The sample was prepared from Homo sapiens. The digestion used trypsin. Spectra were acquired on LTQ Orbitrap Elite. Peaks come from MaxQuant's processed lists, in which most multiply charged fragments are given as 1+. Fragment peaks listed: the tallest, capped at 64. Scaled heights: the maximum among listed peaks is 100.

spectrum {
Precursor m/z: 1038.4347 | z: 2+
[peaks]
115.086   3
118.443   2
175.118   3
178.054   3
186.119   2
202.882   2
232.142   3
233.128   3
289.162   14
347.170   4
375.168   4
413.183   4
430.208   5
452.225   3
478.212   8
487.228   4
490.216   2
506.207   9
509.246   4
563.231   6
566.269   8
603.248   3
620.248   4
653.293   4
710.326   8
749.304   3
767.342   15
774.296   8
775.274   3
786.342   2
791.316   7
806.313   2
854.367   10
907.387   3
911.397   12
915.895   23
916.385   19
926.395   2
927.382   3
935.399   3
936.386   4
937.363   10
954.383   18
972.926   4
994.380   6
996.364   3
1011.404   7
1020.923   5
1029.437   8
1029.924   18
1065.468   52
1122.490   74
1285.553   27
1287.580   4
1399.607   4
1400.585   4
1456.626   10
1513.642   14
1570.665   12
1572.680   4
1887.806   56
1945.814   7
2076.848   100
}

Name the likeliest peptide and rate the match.
1) MGGPYGGGNYGPGGSGGSGGYGGR (confident, 99%)

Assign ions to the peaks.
{"175.12": "y1", "232.14": "y2", "289.16": "y3", "375.17": "int(GGPY)", "452.23": "y4", "478.21": "a5", "506.21": "b5", "509.25": "y5", "563.23": "b6", "566.27": "y6", "620.25": "b7", "653.29": "y7", "710.33": "y8", "767.34": "y9", "774.30": "b9-17", "791.32": "b9", "854.37": "y10", "907.39": "y21-17^2", "911.40": "y11", "915.90": "y21^2", "935.40": "y22-18^2", "937.36": "b10-17", "954.38": "b10", "972.93": "y23^2", "994.38": "b11-17", "1011.40": "b11", "1029.44": "p-18^2", "1029.92": "p-17^2", "1065.47": "y13", "1122.49": "y14", "1285.55": "y15", "1399.61": "y16", "1456.63": "y17", "1513.64": "y18", "1570.67": "y19", "1887.81": "y22"}